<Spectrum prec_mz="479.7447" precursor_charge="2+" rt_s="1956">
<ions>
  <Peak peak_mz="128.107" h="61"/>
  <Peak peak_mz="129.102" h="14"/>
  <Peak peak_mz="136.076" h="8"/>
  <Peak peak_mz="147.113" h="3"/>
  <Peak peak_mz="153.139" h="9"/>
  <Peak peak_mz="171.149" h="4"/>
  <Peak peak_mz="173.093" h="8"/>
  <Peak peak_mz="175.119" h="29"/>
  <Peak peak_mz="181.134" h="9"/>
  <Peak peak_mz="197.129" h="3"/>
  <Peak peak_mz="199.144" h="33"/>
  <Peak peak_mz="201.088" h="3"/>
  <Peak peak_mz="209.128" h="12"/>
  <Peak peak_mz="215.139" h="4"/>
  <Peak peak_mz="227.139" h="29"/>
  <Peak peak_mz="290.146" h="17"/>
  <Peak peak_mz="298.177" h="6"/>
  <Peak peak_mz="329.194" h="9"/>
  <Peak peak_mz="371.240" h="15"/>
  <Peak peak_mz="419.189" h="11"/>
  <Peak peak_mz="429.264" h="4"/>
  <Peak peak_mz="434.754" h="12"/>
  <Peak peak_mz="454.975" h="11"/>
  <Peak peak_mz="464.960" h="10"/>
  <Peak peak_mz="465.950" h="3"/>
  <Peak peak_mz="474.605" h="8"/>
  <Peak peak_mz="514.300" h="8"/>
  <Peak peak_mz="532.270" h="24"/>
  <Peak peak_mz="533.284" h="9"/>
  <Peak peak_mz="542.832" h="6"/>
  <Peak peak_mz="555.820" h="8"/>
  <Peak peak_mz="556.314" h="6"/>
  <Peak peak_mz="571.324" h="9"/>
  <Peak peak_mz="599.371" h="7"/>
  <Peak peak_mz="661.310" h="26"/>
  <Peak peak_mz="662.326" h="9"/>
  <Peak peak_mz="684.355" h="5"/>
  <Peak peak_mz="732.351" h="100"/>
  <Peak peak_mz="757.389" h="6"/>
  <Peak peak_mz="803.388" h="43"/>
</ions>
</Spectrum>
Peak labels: 732.35 -> y6, 128.11 -> a1, 803.39 -> y7, 199.14 -> a2, 175.12 -> y1, 227.14 -> b2, 661.31 -> y5, 532.27 -> y4, 290.15 -> y2, 209.13 -> b2-18, 419.19 -> y3, 173.09 -> int AE-28, 298.18 -> b3, 201.09 -> int AE
Peptide: [Acetyl]-LAAELEDR (confident)
Theoretical neutral mass: 957.4767 Da
Cleavages seen: 7 of 7
Protein's organism: Homo sapiens
Observed mass: 957.475 Da
Order not shown by the fragments: none

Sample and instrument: Sample source (organism): Homo sapiens. Enzymatic digestion was performed using trypsin. Fragmentation method: HCD.